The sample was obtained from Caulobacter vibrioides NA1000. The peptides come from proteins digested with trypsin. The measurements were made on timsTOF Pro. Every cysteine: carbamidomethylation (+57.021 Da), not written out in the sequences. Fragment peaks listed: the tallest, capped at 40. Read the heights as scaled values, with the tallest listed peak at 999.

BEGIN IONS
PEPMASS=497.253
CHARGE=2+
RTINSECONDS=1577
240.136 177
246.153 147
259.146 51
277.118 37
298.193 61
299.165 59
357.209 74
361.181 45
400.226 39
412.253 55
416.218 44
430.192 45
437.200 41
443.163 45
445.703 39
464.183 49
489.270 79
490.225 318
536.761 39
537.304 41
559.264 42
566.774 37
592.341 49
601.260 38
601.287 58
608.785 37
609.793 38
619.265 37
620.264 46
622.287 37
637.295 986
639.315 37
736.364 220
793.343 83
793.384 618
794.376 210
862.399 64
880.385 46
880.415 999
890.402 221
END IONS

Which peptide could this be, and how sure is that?
LSGVFEDAR, probability 0.99

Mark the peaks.
240.136 b3-H2O
246.153 y2
277.118 int(FE)
357.209 b4
361.181 y3
490.225 y4
620.264 y5-NH3
637.295 y5
736.364 y6
793.384 y7
862.399 y8-H2O
880.415 y8

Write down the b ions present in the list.
b4.